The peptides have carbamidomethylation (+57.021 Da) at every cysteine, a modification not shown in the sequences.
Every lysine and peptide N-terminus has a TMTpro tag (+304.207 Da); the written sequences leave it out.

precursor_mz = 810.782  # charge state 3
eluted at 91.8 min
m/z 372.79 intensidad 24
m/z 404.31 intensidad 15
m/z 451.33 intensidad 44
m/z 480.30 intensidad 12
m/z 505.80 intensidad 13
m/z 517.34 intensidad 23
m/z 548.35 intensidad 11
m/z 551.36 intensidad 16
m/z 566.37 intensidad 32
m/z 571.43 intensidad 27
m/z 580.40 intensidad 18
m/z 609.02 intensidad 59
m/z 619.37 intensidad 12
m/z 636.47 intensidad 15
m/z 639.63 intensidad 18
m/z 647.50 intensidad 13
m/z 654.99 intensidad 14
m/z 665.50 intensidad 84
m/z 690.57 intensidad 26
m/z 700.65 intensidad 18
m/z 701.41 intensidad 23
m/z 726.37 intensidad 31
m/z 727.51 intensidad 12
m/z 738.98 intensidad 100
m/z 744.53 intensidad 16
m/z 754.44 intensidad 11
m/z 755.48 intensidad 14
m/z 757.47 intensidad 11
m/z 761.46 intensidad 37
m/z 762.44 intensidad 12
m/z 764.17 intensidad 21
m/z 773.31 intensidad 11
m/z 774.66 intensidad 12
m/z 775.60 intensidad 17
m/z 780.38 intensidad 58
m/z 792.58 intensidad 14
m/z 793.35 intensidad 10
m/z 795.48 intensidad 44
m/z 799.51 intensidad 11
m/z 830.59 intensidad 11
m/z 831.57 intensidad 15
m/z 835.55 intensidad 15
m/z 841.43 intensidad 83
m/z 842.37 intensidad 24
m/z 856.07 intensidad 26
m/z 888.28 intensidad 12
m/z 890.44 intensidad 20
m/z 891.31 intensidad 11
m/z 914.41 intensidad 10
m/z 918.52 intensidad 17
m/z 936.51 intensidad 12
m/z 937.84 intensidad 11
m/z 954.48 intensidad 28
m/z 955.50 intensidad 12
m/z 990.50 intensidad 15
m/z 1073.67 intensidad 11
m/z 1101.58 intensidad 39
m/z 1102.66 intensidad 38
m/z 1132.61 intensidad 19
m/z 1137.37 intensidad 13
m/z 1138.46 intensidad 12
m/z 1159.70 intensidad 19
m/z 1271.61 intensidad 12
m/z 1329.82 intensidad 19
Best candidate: VLPM[+15.9949]PTSIGIFLDCDK [99%]
Modified residues: oxidation on M4
Calculated mass: 2429.3195 Da
Backbone bonds with an ion: 11 of 15
Organism: Homo sapiens
Measured neutral mass: 2429.324 Da
Labelled peaks:
m/z 372.79 intensidad 24 <n/a>
m/z 404.31 intensidad 15 <b(1)>
m/z 451.33 intensidad 44 <y(1)>
m/z 480.30 intensidad 12 <n/a>
m/z 505.80 intensidad 13 <n/a>
m/z 517.34 intensidad 23 <b(2)>
m/z 548.35 intensidad 11 <y(2)-H2O>
m/z 551.36 intensidad 16 <y(6)^2>
m/z 566.37 intensidad 32 <y(2)>
m/z 571.43 intensidad 27 <b(8)-H2O^2>
m/z 580.40 intensidad 18 <b(8)^2>
m/z 609.02 intensidad 59 <b(9)^2>
m/z 619.37 intensidad 12 <n/a>
m/z 636.47 intensidad 15 <y(8)^2>
m/z 639.63 intensidad 18 <n/a>
m/z 647.50 intensidad 13 <n/a>
m/z 654.99 intensidad 14 <n/a>
m/z 665.50 intensidad 84 <b(10)^2>
m/z 690.57 intensidad 26 <n/a>
m/z 700.65 intensidad 18 <n/a>
m/z 701.41 intensidad 23 <n/a>
m/z 726.37 intensidad 31 <y(3)>
m/z 727.51 intensidad 12 <y(3) iso1>
m/z 738.98 intensidad 100 <b(11)^2>
m/z 744.53 intensidad 16 <n/a>
m/z 754.44 intensidad 11 <n/a>
m/z 755.48 intensidad 14 <n/a>
m/z 757.47 intensidad 11 <n/a>
m/z 761.46 intensidad 37 <b(4)>
m/z 762.44 intensidad 12 <b(4) iso1>
m/z 764.17 intensidad 21 <n/a>
m/z 773.31 intensidad 11 <n/a>
m/z 774.66 intensidad 12 <n/a>
m/z 775.60 intensidad 17 <n/a>
m/z 780.38 intensidad 58 <n/a>
m/z 792.58 intensidad 14 <n/a>
m/z 793.35 intensidad 10 <n/a>
m/z 795.48 intensidad 44 <b(12)^2>
m/z 799.51 intensidad 11 <n/a>
m/z 830.59 intensidad 11 <n/a>
m/z 831.57 intensidad 15 <n/a>
m/z 835.55 intensidad 15 <y(12)^2>
m/z 841.43 intensidad 83 <y(4)>
m/z 842.37 intensidad 24 <y(4) iso1>
m/z 856.07 intensidad 26 <n/a>
m/z 888.28 intensidad 12 <n/a>
m/z 890.44 intensidad 20 <n/a>
m/z 891.31 intensidad 11 <n/a>
m/z 914.41 intensidad 10 <n/a>
m/z 918.52 intensidad 17 <n/a>
m/z 936.51 intensidad 12 <y(5)-H2O>
m/z 937.84 intensidad 11 <n/a>
m/z 954.48 intensidad 28 <y(5)>
m/z 955.50 intensidad 12 <y(5) iso1>
m/z 990.50 intensidad 15 <b(15)^2>
m/z 1073.67 intensidad 11 <n/a>
m/z 1101.58 intensidad 39 <y(6)>
m/z 1102.66 intensidad 38 <n/a>
m/z 1132.61 intensidad 19 <n/a>
m/z 1137.37 intensidad 13 <n/a>
m/z 1138.46 intensidad 12 <n/a>
m/z 1159.70 intensidad 19 <b(8)>
m/z 1271.61 intensidad 12 <y(8)>
m/z 1329.82 intensidad 19 <b(10)>

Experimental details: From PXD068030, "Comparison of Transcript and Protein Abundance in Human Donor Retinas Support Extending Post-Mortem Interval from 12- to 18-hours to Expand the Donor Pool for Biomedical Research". Species of origin: Homo sapiens. The enzyme used for digestion was trypsin. Instrument and fragmentation method: Orbitrap Eclipse, CID. MS2 resolution: low (0.5 m/z tolerance).